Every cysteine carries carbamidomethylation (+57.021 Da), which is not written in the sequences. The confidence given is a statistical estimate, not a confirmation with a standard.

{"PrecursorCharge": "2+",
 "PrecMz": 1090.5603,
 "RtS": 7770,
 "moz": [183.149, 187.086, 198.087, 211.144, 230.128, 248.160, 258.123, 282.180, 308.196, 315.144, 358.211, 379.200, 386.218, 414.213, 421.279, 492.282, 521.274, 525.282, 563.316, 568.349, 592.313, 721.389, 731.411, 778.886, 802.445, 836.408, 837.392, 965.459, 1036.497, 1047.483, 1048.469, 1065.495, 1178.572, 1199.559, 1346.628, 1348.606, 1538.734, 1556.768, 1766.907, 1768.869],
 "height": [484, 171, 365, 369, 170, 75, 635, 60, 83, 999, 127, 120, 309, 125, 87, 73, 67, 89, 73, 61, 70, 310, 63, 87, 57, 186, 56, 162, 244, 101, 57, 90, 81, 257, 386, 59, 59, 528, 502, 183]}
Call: AWGVPLPIFYAEDGTAIMTK
Chance of being right: 99%
Other contenders: n/a
Modified residues: none; Theoretical neutral mass: 2179.1024 Da; Mass error: +1.7 ppm; Intensity explained: 80%; Bond coverage: 13 of 19; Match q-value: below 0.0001; Measured neutral mass: 2179.106 Da
What each peak is:
internal-PL-CO: 183.149
internal-PL: 211.144
a(2)+: 230.128
y(2)+: 248.160
b(2)+: 258.123
internal-PLP: 308.196
b(3)+: 315.144
internal-PIF: 358.211
y(3)+: 379.200
a(4)+: 386.218
b(4)+: 414.213
internal-PLPI: 421.279
y(4)+: 492.282
internal-PIFY: 521.274
y(5)+: 563.316
internal-PLPIF: 568.349
internal-PIFYA: 592.313
y(7)+: 721.389
internal-PLPIFY: 731.411
y(14)++: 778.886
y(9)+: 965.459
y(10)+: 1036.497
y(11)+: 1199.559
y(12)+: 1346.628
y(14)+: 1556.768
y(16)+: 1766.907

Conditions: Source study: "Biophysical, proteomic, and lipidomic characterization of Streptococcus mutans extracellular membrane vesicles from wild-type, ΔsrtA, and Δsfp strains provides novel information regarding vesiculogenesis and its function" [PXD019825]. Organism(s): Streptococcus mutans serotype C. Sample conditions: material: cytoplasmic membrane; medium: Terleckyj defined medium; genotype: srtA deletion. Proteolysis was carried out with trypsin. Spectrometer: Q Exactive HF.